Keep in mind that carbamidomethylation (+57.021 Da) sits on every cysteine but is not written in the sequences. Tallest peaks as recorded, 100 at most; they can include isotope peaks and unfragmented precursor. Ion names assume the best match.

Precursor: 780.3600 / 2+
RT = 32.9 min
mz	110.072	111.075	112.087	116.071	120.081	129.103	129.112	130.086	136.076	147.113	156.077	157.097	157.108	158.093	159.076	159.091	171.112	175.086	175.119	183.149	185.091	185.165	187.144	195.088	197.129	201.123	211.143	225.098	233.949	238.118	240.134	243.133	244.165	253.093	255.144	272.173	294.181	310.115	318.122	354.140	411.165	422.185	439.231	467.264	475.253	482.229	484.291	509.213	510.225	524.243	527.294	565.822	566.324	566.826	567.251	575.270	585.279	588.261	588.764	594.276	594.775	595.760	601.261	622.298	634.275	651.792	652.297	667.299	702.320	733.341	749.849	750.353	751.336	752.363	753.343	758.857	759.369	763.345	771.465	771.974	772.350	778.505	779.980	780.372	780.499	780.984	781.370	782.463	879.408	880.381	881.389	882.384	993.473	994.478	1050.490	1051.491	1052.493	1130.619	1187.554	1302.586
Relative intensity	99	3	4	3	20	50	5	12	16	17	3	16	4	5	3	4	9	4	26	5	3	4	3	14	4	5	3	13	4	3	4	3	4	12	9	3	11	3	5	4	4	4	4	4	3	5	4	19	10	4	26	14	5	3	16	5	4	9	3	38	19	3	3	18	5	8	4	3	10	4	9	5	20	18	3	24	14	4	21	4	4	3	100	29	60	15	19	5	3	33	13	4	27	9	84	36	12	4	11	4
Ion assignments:
m/z 110.072: imm(H)
m/z 1050.490: y9
m/z 129.103: a1
m/z 594.276: y10 2+
m/z 1051.491: y9 M+1
m/z 880.381: y7
m/z 993.473: y8
m/z 175.119: y1
m/z 751.336: y6
m/z 509.213: y4
m/z 594.775: y10 2+ M+1
m/z 622.298: y5
m/z 567.251: b5
m/z 157.097: b1
m/z 195.088: internal HG
m/z 225.098: internal DH-CO
m/z 881.389: y7 M+1
m/z 253.093: internal DH
m/z 1052.493: y9 M+2
m/z 1187.554: y10
m/z 510.225: b4
m/z 702.320: y12 2+
m/z 171.112: internal GL
m/z 994.478: y8 M+1
m/z 651.792: y11 2+
m/z 318.122: y2-NH3
m/z 201.123: internal IS
m/z 158.093: y1-NH3
m/z 129.112: imm(R)
m/z 1302.586: y11
m/z 411.165: internal TDHG
m/z 652.297: y11 2+ M+1
m/z 882.384: y7 M+2
m/z 354.140: internal TDH
m/z 240.134: b2-H2O
m/z 157.108: y1-H2O
m/z 733.341: y6-H2O
m/z 112.087: imm(R-NH3)
m/z 422.185: y3
m/z 585.279: y10-H2O 2+
m/z 310.115: internal DHG
m/z 111.075: imm(H) M+1
m/z 243.133: internal LE
Putative peptide: (+43.01)-LTDHGLEEISSCR (secure)
Modified residues: carbamylation on the N-terminus
Formula: C62H102N20O25S
Calculated mass: 1558.7046 Da
Mass error: +0.6 ppm
Taxon: Homo sapiens

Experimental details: The sample was sourced from Homo sapiens. Conditions of this sample: material: lung tissue; clinical group: lung squamous cell carcinoma tumor; method: label-free LC-MS/MS, Q Exactive, basic reversed-phase fractionation; fraction: bRPLC fraction 07. For digestion, trypsin was used. Fragmentation: HCD.